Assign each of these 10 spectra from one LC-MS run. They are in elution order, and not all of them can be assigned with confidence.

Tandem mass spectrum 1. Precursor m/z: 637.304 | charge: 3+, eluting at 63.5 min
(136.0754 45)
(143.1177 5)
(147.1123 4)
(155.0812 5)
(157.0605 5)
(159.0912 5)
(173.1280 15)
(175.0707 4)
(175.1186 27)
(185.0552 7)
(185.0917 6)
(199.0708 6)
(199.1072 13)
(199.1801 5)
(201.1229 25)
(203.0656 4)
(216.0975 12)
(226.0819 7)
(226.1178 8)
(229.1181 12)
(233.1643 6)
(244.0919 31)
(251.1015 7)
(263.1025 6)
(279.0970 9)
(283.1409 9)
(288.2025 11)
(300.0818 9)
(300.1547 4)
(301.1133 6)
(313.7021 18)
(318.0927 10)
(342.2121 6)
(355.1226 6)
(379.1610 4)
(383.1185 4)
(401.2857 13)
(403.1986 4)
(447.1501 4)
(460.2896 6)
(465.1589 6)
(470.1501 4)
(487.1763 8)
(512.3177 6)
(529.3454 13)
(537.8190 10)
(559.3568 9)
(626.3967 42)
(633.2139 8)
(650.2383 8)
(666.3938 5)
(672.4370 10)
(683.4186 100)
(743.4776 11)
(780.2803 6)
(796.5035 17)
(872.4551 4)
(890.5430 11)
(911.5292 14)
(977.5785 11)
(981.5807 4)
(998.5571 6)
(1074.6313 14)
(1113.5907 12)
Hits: {"NEGADYFN[+0.9840]SDIGPQILR": "98%"}
Intensity explained: 75%
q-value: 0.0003
Source protein: Ribulose bisphosphate carboxylase large chain (rbcL, Q9TK52)
Residues: 435-451
Species: Phaeodactylum tricornutum
Neutral mass: 1908.890 Da
Order not fixed by the main ion series: N1-E2, A4-D5
Matched peaks:
175.1186  y1 +R
288.2025  y2 +L
401.2857  y3 +I
529.3454  y4 +Q
626.3967  y5 +P
313.7021  y5^2
683.4186  y6 +G
342.2121  y6^2
796.5035  y7 +I
911.5292  y8 +D
998.5571  y9 +S
1113.5907  y10 +N[+0.9840]
244.0919  b2 +NE
301.1133  b3 +G
487.1763  b5 +AD
650.2383  b6 +Y
512.3177  y4-17
666.3938  y6-17
226.0819  b2-18
355.1226  b4-17
470.1501  b5-17
633.2139  b6-17
780.2803  b7-17
216.0975  a2
155.0812  internal GP
175.0707  internal N[+0.9840]S-28
185.0552  internal N[+0.9840]S-18
201.1229  internal DI-28
203.0656  internal N[+0.9840]S
226.1178  internal PQ
229.1181  internal DI
251.1015  internal DY-28
263.1025  internal FN[+0.9840]
279.0970  internal DY
283.1409  internal GPQ
300.0818  internal N[+0.9840]SD-18
318.0927  internal N[+0.9840]SD
465.1589  internal FN[+0.9840]SD
136.0754  imm(Y)

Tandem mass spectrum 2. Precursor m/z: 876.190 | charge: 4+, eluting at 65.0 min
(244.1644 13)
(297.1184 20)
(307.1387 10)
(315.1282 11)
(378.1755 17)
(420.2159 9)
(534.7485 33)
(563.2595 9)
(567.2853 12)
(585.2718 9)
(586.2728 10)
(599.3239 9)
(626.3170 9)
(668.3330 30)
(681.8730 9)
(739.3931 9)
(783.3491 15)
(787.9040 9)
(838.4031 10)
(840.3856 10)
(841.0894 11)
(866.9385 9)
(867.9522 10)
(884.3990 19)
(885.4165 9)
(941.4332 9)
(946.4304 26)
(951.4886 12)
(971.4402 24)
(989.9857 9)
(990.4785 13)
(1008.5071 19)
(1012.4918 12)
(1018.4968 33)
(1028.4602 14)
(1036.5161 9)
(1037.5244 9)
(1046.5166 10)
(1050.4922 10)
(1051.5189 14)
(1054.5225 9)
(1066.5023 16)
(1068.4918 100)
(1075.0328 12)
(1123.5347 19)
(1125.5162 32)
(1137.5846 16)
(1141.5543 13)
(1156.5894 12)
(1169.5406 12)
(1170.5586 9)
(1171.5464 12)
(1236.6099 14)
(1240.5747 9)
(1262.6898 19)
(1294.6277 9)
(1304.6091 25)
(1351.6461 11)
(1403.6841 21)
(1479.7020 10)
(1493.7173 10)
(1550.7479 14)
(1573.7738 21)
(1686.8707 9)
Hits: unassigned
Neutral mass: 3500.731 Da

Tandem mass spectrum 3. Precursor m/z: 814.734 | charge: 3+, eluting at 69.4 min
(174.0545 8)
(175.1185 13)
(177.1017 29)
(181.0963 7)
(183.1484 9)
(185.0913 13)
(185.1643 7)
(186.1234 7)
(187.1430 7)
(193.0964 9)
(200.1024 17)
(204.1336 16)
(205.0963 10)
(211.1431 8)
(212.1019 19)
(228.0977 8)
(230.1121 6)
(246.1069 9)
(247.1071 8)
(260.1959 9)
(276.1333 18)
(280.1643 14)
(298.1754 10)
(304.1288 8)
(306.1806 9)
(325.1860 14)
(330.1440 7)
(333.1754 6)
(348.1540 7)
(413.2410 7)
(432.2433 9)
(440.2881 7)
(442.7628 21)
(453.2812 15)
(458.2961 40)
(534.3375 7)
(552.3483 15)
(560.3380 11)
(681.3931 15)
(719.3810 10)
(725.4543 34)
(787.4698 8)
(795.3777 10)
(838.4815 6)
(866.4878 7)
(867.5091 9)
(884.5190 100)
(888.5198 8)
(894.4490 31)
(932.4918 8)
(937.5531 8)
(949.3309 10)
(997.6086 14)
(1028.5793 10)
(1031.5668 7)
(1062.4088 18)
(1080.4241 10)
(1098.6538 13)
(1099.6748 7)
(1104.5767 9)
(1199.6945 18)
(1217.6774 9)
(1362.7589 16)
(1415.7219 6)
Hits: {"SGTSW[+31.9898]DDWLYTTLPNLKVEGK": "45%", "SGTSWDDW[+31.9898]LYTTLPNLKVEGK": "40%"}
Source protein: Flavodoxin-like domain-containing protein (PTTT1_LOCUS35102, A0A8J9X989)
Residues: 99-119
Species: Phaeodactylum tricornutum
Neutral mass: 2441.180 Da
Matched peaks, assuming the first:
204.1336  y2 +GK
333.1754  y3 +E
432.2433  y4 +V
560.3380  y5 +K
787.4698  y7 +NL
884.5190  y8 +P
442.7628  y8^2
997.6086  y9 +L
1098.6538  y10 +T
1199.6945  y11 +T
1362.7589  y12 +Y
246.1069  b3 +SGT
1080.4241  b9
186.1234  y2-18
228.0977  b3-18
949.3309  b8-18
1062.4088  b9-18
325.1860  internal LPN
413.2410  internal TTLP
453.2812  internal PNLK
552.3483  internal PNLKV
681.3931  internal PNLKVE

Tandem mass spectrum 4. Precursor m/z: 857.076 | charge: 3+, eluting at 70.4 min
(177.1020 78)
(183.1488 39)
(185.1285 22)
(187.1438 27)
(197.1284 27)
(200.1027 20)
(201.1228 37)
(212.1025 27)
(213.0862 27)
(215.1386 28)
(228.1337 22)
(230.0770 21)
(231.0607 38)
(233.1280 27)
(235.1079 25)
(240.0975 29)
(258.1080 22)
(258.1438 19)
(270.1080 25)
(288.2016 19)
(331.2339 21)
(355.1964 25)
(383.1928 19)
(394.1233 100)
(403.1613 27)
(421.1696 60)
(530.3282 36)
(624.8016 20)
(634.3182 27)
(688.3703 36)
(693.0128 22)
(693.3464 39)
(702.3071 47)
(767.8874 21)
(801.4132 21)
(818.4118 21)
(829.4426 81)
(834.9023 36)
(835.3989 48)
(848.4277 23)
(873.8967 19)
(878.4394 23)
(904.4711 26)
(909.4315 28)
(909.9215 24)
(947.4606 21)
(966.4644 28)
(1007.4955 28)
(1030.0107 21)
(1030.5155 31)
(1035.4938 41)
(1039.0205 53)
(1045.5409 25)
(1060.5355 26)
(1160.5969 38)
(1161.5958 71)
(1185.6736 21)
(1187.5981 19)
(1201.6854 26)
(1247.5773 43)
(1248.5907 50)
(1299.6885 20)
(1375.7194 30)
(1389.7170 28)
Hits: unknown
Neutral mass: 2568.206 Da

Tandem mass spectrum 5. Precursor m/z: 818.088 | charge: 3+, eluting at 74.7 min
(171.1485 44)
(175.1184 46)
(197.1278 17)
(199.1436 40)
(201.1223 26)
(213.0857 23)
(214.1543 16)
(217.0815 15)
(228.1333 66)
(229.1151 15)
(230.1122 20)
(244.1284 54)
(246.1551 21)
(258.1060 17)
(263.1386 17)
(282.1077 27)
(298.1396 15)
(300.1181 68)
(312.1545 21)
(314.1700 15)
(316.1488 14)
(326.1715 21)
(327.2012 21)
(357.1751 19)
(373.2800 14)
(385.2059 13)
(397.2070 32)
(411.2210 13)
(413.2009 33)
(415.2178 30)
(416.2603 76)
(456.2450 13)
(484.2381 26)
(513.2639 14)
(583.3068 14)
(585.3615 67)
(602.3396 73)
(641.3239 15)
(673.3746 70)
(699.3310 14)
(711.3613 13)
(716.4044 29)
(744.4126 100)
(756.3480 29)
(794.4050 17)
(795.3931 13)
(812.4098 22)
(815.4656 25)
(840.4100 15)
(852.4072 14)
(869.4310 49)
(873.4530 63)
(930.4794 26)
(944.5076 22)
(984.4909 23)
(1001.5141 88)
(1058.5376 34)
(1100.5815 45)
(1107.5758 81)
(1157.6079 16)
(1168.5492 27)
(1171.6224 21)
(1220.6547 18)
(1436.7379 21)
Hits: {"INVE[+57.0215]QDLPSDLAVQEAAWGLAR": "50%", "INVEQDLPSD[+57.0215]LAVQEAAWGLAR": "10%", "INVEQD[+57.0215]LPSDLAVQEAAWGLAR": "10%"}
Neutral mass: 2451.242 Da
Matched peaks, assuming the first:
175.1184  y1 +R
246.1551  y2 +A
416.2603  y4 +GL
602.3396  y5 +W
673.3746  y6 +A
744.4126  y7 +A
873.4530  y8 +E
1001.5141  y9 +Q
1100.5815  y10 +V
1171.6224  y11 +A
228.1333  b2 +IN
327.2012  b3 +V
513.2639  b4 +E[+57.0215]
641.3239  b5 +Q
756.3480  b6 +D
869.4310  b7 +L
1168.5492  b10 +PSD
984.4909  y9-17
852.4072  b7-17
812.4098  precursor-17^3
230.1122  internal QE-28
258.1060  internal QE
282.1077  internal PSD-18
298.1396  internal SDL-18
300.1181  internal PSD
316.1488  internal SDL
326.1715  internal DLP
357.1751  internal QDL
413.2009  internal DLPS
484.2381  internal PSDLA
583.3068  internal PSDLAV

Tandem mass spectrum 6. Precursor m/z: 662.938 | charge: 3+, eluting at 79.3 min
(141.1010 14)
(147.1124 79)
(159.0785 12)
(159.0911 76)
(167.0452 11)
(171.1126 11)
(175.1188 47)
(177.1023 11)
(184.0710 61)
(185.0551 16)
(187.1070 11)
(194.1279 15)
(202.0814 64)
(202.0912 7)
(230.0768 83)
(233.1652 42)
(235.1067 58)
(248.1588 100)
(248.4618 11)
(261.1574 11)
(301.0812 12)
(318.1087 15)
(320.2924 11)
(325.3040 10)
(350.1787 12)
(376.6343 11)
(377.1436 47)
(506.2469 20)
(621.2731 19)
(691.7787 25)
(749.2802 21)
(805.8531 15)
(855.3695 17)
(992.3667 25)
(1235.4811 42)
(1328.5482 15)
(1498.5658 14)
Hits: {"NDFIDFGWDSFDEETK and a sodium ion in place of a proton (+21.982 Da), position not fixed by the fragments": "90%"}
Neutral mass: 1985.792 Da
Matched peaks:
147.1124  y1 +K
248.1588  y2 +T
506.2469  y4 +EE
621.2731  y5 +D
855.3695  y7 +SF
992.3667  y8 +D[+21.9819]
1235.4811  y10 +GW
691.7787  y11^2 +F
749.2802  y12^2 +D
230.0768  b2 +ND
377.1436  b3 +F
202.0814  a2
233.1652  internal FI-28
235.1067  internal SF
261.1574  internal FI
159.0911  imm(W)

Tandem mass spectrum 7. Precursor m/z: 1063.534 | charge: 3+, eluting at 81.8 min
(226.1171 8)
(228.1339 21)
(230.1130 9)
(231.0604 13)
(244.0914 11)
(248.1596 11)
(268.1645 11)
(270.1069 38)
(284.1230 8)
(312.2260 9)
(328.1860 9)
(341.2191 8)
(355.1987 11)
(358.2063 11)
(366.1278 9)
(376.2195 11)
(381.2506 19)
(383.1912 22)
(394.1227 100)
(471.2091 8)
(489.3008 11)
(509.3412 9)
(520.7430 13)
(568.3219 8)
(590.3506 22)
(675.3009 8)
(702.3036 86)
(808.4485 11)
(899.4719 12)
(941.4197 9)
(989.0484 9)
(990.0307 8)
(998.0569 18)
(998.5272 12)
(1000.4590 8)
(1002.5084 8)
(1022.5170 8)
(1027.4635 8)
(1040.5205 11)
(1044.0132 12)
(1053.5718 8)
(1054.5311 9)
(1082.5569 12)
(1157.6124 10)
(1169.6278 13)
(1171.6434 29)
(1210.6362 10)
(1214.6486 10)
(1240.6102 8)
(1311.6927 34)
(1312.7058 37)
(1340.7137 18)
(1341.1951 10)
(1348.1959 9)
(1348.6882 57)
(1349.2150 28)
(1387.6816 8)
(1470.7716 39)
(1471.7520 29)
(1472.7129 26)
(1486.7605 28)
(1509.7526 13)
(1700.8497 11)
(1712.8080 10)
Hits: {"DDYVPGDLGFDP[+15.9949]LGLKPSDPEELITLQTK": "20%", "DDYVPGDLGFDPLGLKP[+15.9949]SDPEELITLQTK": "15%"}
Neutral mass: 3187.580 Da
Matched peaks, assuming the first:
248.1596  y2 +TK
376.2195  y3 +Q
489.3008  y4 +L
590.3506  y5 +T
1171.6434  y10
1470.7716  y13 +PSD
998.0569  y18^2
1157.6124  y21^2 +GFD
1348.6882  y25^2
231.0604  b2 +DD
394.1227  b3 +Y
358.2063  y3-18
989.0484  y18-18^2
1000.4590  b19-18^2
366.1278  a3
270.1069  internal PGD
383.1912  internal PGDL

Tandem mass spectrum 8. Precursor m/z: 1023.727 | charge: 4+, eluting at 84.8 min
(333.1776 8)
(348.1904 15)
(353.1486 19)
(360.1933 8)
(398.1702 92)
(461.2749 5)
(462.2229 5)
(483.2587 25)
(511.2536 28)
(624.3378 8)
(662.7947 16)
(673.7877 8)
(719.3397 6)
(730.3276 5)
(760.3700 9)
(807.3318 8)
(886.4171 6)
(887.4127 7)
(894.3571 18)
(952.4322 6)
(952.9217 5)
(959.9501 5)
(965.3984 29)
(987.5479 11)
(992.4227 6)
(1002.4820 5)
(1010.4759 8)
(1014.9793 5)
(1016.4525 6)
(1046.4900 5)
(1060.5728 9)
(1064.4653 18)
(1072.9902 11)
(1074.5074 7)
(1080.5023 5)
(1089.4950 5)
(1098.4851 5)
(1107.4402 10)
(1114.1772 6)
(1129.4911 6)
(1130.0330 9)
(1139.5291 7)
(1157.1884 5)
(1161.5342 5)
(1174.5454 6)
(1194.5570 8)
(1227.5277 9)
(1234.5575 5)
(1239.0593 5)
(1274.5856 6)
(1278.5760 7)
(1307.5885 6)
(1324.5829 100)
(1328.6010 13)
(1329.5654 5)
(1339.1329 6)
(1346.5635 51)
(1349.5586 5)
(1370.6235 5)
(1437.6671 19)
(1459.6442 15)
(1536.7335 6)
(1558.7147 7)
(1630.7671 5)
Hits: not identified
Neutral mass: 4090.879 Da

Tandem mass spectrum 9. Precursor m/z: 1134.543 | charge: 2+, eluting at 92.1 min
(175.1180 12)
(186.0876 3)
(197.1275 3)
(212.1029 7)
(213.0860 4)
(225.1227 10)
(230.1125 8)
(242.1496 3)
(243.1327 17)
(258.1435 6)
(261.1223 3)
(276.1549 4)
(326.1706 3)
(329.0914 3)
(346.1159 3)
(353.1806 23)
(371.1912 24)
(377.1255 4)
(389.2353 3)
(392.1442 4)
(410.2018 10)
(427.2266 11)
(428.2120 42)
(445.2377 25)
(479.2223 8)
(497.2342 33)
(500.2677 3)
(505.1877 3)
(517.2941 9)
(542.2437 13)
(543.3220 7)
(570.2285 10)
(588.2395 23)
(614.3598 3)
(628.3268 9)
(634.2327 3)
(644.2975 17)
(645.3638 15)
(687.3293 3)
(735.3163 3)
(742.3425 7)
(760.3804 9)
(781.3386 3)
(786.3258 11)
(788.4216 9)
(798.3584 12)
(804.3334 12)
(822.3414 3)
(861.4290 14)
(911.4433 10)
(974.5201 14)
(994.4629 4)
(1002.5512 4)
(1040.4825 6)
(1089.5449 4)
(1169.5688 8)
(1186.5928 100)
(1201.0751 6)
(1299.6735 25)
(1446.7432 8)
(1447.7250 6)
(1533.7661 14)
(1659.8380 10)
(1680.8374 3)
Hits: {"[+27.9949]-LTQGC[+57.0215]FSFLPDLTDQQIEK": "85%"}
Intensity explained: 67%
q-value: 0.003
Source protein: Multifunctional fusion protein (rbcS, Q9TK51)
Residues: 3-21
Species: Phaeodactylum tricornutum
Neutral mass: 2267.071 Da
Order not fixed by the main ion series: L1-T2, E18-K19
Matched peaks:
276.1549  y2 +EK
389.2353  y3 +I
517.2941  y4 +Q
645.3638  y5 +Q
760.3804  y6 +D
861.4290  y7 +T
974.5201  y8 +L
1089.5449  y9 +D
1186.5928  y10 +P
1299.6735  y11 +L
1446.7432  y12 +F
1533.7661  y13 +S
1680.8374  y14 +F
243.1327  b2 +[+27.9949]-LT
371.1912  b3 +Q
428.2120  b4 +G
588.2395  b5 +C[+57.0215]
735.3163  b6 +F
822.3414  b7 +S
258.1435  y2-18
500.2677  y4-17
628.3268  y5-17
1169.5688  y10-17
225.1227  b2-18
353.1806  b3-18
410.2018  b4-18
570.2285  b5-18
804.3334  b7-18
186.0876  internal QG
212.1029  internal TQ-18
213.0860  internal PD
230.1125  internal TQ
242.1496  internal QI
326.1706  internal LPD
346.1159  internal QGC[+57.0215]
542.2437  internal PDLTD

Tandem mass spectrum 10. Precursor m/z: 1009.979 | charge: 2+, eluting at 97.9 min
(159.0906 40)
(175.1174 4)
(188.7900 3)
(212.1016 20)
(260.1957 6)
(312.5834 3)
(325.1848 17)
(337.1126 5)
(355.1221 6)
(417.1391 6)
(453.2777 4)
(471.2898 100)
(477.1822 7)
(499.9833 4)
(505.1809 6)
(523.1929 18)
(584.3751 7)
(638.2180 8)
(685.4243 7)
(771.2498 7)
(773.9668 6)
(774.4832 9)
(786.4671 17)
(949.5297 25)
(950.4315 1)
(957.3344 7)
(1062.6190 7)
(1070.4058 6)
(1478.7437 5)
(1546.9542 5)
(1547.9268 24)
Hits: unidentified
Neutral mass: 2017.943 Da

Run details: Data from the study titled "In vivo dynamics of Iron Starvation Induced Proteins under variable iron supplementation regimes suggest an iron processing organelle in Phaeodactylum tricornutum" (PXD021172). Biological source: Phaeodactylum tricornutum. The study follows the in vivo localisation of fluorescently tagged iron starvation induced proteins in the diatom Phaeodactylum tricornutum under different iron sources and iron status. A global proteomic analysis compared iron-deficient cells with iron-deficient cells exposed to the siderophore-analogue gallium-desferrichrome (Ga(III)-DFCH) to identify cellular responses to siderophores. Recorded for this sample: material: cells. Digested with trypsin. Source instrument: Q Exactive Plus.